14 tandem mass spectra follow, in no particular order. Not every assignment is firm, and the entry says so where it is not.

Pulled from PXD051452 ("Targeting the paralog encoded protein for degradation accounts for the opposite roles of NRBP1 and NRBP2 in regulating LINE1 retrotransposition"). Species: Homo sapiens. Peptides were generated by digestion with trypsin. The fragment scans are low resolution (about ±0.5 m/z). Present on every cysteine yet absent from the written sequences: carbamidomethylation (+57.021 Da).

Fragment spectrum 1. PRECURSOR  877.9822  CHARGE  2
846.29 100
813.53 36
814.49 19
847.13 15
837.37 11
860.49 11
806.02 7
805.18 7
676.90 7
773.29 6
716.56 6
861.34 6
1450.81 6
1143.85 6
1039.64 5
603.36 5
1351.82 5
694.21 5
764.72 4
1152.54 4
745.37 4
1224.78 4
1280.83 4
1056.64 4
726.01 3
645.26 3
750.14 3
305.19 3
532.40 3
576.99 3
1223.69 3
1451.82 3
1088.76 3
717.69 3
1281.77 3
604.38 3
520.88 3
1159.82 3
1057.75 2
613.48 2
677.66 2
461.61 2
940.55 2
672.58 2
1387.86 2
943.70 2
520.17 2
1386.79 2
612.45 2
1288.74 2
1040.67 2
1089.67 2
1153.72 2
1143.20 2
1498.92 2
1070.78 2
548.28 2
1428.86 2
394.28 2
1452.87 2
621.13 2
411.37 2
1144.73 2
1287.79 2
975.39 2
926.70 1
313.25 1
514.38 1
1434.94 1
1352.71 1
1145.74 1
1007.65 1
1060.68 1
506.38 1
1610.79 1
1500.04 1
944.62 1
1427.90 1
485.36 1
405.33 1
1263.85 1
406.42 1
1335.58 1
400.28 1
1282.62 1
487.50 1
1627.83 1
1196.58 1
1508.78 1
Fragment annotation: y3 +TGK = 305.19 | y5 +QV = 532.40 | y6 +A = 603.36 | y7 +L = 716.56 | y9 +QV = 943.70 | y10 +L = 1056.64 | y11 +S = 1143.85 | y12 +H = 1280.83 | y14(2+) +AM[Oxidation] = 750.14 | y15(2+) +Q = 813.53 | b5 = 612.45 | b8 +SLQ = 940.55 | b9 +V = 1039.64 | b10 +L = 1152.54 | b11 +A = 1223.69 | b12 +Q = 1351.82 | b13 +V = 1450.81 | y6+i = 604.38 | y7+i = 717.69 | y9+i = 944.62 | b9+i = 1040.67 | y10+i = 1057.75 | y11+i = 1144.73 | b10+i = 1153.72 | y12+i = 1281.77 | b12+i = 1352.71 | b13+i = 1451.82
Candidate sequences:
* KQAM[Oxidation]HSLQVLAQVTGK [high, 99%]
Protein's organism: Homo sapiens

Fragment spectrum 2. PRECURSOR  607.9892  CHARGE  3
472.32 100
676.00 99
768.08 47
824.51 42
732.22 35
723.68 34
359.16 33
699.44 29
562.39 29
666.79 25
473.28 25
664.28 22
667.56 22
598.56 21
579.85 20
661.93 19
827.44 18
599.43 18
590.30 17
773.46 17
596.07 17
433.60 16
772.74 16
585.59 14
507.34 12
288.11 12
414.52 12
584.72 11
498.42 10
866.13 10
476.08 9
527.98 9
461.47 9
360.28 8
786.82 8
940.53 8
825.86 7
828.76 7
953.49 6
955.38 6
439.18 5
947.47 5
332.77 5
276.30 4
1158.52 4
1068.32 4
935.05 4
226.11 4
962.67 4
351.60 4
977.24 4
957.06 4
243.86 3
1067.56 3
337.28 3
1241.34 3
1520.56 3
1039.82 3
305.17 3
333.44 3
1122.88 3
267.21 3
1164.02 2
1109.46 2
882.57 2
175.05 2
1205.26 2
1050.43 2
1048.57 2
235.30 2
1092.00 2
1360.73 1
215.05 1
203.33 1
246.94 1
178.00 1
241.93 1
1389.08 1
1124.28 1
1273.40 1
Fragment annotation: y1 +R = 175.05 | y2 +L = 288.11 | y3 +A = 359.16 | y4 +L = 472.32 | y6 +NI = 699.44 | y7 +Q = 827.44 | y7(2+) = 414.52 | y10 +SDE = 1158.52 | y10(2+) = 579.85 | b5 = 664.28 | b5(2+) = 332.77 | b7(2+) +SD = 433.60 | b8(2+) +E = 498.42 | b9(2+) +Q = 562.39 | b11(2+) +NI = 676.00 | b12(2+) +L = 732.22 | b13(2+) +A = 768.08 | b14(2+) +L = 824.51 | b11-H2O(2+) = 666.79 | b12-H2O(2+) or b12-NH3(2+) = 723.68 | y3+i = 360.28 | y4+i = 473.28
Candidate sequences:
* M[Oxidation]KQFLSDEQNILALR [high, 99%]
Protein's organism: Homo sapiens

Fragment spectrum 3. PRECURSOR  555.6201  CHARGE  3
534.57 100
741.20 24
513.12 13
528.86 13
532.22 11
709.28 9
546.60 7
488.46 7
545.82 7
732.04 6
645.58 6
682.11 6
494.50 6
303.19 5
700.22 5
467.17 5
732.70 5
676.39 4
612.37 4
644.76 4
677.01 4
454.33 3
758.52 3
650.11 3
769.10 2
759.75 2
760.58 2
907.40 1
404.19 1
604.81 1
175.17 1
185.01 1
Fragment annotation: y2 +RK = 303.19 | y4 +ND = 532.22 | y5 +L = 645.58 | y6 +L = 758.52 | y10(2+) = 612.37 | y11(2+) +K = 676.39 | y12(2+) +E = 741.20 | y12(3+) = 494.50 | b8 = 907.40 | b8(2+) = 454.33 | b12(2+) = 682.11 | y12-H2O(2+) = 732.04
Candidate sequences:
* AIEKM[Oxidation]NGM[Oxidation]LLNDRK [high, 99%]

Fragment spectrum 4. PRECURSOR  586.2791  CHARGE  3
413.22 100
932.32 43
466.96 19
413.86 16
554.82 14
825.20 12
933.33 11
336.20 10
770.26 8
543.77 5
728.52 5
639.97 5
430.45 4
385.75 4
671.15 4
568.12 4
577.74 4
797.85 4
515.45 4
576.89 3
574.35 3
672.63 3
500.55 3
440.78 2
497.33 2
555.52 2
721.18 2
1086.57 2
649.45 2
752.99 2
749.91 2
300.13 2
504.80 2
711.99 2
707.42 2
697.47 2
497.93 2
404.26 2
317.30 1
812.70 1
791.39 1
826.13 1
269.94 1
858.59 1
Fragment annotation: y4 = 430.45 | y6 +IE = 672.63 | y8 +EM = 932.32 | y8(2+) = 466.96 | y10(2+) +TT = 568.12 | b8 = 825.20 | b8(2+) = 413.22 | b8+i = 826.13 | y8+i = 933.33
Candidate sequences:
* MVSSAFTTEMIEAPSR [low, 45%]

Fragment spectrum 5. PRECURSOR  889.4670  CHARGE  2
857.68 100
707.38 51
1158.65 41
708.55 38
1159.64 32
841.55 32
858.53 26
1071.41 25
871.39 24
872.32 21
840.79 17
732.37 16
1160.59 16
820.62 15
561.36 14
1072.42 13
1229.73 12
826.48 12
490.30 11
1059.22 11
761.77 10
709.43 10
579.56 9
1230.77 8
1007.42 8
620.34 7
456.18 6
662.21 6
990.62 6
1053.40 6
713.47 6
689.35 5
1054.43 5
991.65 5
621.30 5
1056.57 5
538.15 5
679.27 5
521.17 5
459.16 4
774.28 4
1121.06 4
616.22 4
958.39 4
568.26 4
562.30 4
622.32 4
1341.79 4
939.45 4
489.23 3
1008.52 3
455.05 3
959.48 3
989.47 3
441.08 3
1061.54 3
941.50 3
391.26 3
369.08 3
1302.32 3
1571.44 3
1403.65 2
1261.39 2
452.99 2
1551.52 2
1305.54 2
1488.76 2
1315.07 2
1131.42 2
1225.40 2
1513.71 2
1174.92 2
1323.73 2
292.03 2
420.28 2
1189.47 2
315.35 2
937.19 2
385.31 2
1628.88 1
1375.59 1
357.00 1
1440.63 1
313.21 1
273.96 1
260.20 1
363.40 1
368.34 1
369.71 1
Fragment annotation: y6 = 707.38 | y7 +L = 820.62 | y9 +VA = 990.62 | y10 +A = 1061.54 | y11 +P = 1158.65 | y12 +A = 1229.73 | y13(2+) +Q = 679.27 | b3 +GSM[Oxidation] = 292.03 | b6 +EQA = 620.34 | b10 = 958.39 | b11 +L = 1071.41 | b10-NH3 = 941.50 | b11-H2O = 1053.40 | a5 = 521.17 | b11+i = 1072.42 | y11+i = 1159.64 | y12+i = 1230.77
Candidate sequences:
* GSM[Oxidation]EQAPAVALPPTHKK [high, 99%]
Protein's organism: Homo sapiens

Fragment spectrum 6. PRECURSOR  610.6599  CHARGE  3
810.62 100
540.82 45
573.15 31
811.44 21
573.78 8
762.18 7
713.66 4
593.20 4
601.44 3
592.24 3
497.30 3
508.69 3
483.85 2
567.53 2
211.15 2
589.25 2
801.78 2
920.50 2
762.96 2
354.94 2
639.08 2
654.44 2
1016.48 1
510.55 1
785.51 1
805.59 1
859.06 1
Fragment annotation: y8(2+) = 483.85 | y12(2+) = 713.66 | y13(2+) +P = 762.18 | y14(2+) +P = 810.62 | y14(3+) = 540.82 | y15(3+) +P = 573.15 | b2 +LP = 211.15
Candidate sequences:
* LPPPPQPHPSLDELHR [fairly high, 90%]
Protein's organism: Homo sapiens

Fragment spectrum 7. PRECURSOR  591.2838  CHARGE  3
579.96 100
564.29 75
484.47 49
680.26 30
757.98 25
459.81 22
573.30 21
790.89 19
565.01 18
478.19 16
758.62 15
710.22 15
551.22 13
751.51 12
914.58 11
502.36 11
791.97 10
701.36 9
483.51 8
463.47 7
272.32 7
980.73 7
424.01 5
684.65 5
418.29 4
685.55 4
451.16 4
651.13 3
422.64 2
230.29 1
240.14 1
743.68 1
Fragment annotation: y4 = 418.29 | y6 +M[Oxidation]D = 680.26 | y7 +A = 751.51 | y10(2+) +FTK = 564.29 | b9-H2O(2+) = 502.36
Candidate sequences:
* CEAVGKFTKAM[Oxidation]DDGVK [fairly high, 90%]
Protein's organism: Homo sapiens

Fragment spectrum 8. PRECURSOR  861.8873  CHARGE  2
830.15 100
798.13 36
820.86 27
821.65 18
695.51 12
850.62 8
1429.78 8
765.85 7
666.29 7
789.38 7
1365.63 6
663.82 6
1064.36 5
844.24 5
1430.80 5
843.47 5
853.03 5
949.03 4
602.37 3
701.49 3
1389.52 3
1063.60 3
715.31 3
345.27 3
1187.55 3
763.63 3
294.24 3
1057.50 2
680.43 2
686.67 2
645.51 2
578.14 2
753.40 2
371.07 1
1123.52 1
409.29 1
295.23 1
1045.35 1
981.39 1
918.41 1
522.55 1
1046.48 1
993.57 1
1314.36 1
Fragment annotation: y2 +M[Oxidation]K = 294.24 | y3 +D = 409.29 | y5 +EK = 666.29 | y10 = 1063.60 | y13 +TPK = 1389.52 | y13(2+) = 695.51 | b11 = 1057.50 | b14 +EKD = 1429.78 | parent-H2O(2+) = 853.03 | b14+i = 1430.80
Candidate sequences:
* AM[Oxidation]DTPKPAGGDEKDM[Oxidation]K [fairly high, 90%]
Protein's organism: Homo sapiens

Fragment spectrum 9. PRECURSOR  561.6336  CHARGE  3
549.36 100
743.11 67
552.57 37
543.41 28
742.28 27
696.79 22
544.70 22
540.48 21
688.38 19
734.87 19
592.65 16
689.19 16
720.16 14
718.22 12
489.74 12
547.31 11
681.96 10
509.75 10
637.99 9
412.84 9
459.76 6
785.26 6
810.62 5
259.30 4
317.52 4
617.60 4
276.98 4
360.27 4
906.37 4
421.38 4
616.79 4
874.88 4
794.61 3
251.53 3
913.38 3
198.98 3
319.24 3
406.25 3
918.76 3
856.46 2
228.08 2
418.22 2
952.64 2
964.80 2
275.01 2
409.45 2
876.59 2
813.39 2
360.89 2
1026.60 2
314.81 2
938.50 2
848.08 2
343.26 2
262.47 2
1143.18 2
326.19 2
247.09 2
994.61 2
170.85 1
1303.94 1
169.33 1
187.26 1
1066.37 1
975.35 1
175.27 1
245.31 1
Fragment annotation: y8(2+) = 409.45 | y14(2+) = 718.22 | b4 = 421.38 | b5 +K = 549.36 | b7(2+) +VA = 360.27 | y2-H2O = 228.08 | y10-NH3(2+) or y10-H2O(2+) = 509.75
Candidate sequences:
* FTTAKVAFTQSPSAAR [low, 50%]

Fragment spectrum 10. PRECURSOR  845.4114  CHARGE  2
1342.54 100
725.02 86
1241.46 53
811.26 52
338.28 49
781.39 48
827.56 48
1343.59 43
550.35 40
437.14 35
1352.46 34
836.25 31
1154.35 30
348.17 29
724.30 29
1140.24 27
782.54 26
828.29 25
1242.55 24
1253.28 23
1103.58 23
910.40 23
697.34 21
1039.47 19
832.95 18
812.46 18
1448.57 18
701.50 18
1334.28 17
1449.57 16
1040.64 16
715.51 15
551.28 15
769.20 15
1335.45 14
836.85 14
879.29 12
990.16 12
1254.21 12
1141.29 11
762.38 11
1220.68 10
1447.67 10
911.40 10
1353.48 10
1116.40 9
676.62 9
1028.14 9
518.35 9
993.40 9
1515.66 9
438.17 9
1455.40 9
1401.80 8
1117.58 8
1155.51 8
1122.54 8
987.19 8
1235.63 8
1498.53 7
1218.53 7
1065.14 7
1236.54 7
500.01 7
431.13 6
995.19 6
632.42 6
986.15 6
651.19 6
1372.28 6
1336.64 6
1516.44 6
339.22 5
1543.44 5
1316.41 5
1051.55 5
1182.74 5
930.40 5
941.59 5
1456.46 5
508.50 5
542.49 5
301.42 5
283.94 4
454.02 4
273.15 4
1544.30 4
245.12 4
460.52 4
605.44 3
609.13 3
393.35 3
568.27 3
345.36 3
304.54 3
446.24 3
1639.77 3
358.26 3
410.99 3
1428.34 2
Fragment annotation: y2 +YR = 338.28 | y3 +V = 437.14 | y4 +L = 550.35 | y5 +F = 697.34 | y6 +N = 811.26 | y7 +V = 910.40 | y8 +E = 1039.47 | y9 +D = 1154.35 | y10 +S = 1241.46 | y11 +T = 1342.54 | y12 +I = 1455.40 | b3 +M[Oxidation]SI = 348.17 | b6 +TSD = 651.19 | b8 +EV = 879.29 | b9 +N = 993.40 | b10 +F = 1140.24 | b11 +L = 1253.28 | b12 +V = 1352.46 | b13 +Y = 1515.66 | b4-H2O = 431.13 | b11-H2O = 1235.63 | b13-NH3 = 1498.53 | parent-H2O(2+) = 836.25 | y3+i = 438.17 | y4+i = 551.28 | y7+i = 911.40 | y8+i = 1040.64 | b10+i = 1141.29 | y9+i = 1155.51 | y10+i = 1242.55 | b11+i = 1254.21 | y11+i = 1343.59 | b12+i = 1353.48 | y12+i = 1456.46
Candidate sequences:
* M[Oxidation]SITSDEVNFLVYR [high, 99%]

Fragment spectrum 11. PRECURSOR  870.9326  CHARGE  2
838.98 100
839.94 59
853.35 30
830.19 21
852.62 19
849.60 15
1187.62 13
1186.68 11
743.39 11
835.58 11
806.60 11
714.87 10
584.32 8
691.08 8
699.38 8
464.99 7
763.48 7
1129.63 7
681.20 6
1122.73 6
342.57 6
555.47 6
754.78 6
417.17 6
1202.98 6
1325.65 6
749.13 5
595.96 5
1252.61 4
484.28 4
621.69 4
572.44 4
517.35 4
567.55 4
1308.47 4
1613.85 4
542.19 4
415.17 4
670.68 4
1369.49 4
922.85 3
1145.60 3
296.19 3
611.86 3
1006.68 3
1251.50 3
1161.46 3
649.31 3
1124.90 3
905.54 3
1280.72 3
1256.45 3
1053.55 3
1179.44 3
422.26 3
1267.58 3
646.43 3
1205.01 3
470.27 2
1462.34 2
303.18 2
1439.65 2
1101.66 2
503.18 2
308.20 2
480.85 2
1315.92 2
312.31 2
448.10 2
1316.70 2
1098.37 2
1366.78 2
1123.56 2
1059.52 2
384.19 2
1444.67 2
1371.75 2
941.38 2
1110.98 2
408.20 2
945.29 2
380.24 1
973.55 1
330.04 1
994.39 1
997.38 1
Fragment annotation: y2 +RK = 303.18 | y10 = 1129.63 | y11 +G = 1186.68 | b6 = 555.47 | b10 = 853.35 | b14 = 1325.65 | b5-H2O = 408.20 | a7 = 584.32 | y16(2+) or b10-H2O = 835.58
Candidate sequences:
* AGPAEEGPSGPM[Oxidation]EVLRK [high, 99%]
Protein's organism: Homo sapiens

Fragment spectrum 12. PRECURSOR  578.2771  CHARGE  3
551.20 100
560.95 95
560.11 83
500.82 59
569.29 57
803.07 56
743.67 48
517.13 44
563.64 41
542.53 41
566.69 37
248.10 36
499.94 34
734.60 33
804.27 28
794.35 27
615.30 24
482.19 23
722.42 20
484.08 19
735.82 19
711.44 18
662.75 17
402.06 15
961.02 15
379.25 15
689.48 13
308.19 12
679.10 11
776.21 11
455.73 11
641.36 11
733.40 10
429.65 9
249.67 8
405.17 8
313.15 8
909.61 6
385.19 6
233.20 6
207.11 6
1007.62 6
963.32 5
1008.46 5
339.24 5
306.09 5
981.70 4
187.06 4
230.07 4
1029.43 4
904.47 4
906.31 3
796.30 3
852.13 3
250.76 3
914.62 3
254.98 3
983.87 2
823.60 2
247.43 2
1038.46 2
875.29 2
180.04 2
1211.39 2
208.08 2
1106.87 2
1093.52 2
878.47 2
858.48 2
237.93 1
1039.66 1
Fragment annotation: y2 +TK = 248.10 | y6(2+) = 379.25 | y7 +T = 858.48 | y9(2+) +M[Oxidation]D = 560.95 | y11(2+) +EQ = 689.48 | y13(2+) +NI = 803.07 | b7 = 875.29 | b11(2+) = 679.10 | b12(2+) +E = 743.67 | y2-H2O = 230.07 | b3-NH3 = 339.24 | b12-H2O(2+) = 734.60
Candidate sequences:
* KNIEQM[Oxidation]DTDHKETK [high, 99%]
Protein's organism: Homo sapiens

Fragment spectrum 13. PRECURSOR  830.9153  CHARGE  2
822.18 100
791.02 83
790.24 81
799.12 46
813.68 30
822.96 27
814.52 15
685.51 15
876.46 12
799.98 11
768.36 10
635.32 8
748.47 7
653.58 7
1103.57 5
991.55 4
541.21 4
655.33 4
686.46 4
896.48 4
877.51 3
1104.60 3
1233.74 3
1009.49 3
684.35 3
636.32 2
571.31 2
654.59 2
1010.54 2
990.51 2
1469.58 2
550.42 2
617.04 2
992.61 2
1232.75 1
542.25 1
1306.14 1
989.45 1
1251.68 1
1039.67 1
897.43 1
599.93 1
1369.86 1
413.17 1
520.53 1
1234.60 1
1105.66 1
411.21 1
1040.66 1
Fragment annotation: y5 = 635.32 | y6 +I = 748.47 | y7 +K = 876.46 | y9 +NI = 1103.57 | y11(2+) +HE = 685.51 | b4-NH3 = 541.21 | b5-NH3 = 655.33 | b6-NH3 = 768.36 | b7-NH3 = 896.48 | b8-NH3 = 1009.49 | parent-H2O(2+) = 822.18 | b4-NH3+i = 542.25 | y5+i = 636.32 | y7+i = 877.51 | b7-NH3+i = 897.43 | b8-NH3+i = 1010.54 | y9+i = 1104.60
Candidate sequences:
* QYHENIKINQAM[Oxidation]R [high, 99%]
Protein's organism: Homo sapiens

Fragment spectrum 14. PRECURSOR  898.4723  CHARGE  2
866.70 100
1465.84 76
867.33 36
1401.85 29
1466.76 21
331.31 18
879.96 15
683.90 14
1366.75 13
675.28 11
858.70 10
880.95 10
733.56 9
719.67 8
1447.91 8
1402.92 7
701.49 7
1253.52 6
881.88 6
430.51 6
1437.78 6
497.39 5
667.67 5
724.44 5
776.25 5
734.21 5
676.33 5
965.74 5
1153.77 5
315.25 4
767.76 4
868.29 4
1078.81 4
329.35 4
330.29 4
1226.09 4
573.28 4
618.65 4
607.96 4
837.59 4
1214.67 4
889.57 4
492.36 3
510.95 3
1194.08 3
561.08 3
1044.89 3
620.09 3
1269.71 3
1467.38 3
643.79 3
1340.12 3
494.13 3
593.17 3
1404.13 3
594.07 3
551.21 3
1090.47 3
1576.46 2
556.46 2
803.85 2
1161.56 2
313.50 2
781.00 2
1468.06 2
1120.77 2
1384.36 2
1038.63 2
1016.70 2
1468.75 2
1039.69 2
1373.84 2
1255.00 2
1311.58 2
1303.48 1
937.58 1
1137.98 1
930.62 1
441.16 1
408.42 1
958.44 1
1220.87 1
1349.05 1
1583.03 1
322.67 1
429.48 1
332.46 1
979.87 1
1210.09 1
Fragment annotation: y3 +PSK = 331.31 | b3 +RGD = 329.35 | b12 = 1366.75 | b12(2+) = 683.90 | b13 +V = 1465.84 | b13(2+) = 733.56 | b13-H2O = 1447.91 | a13 = 1437.78 | parent-H2O(2+) = 889.57 | b13+i = 1466.76
Candidate sequences:
* RGDKYM[Oxidation]ATSQVLVPSK [high, 99%]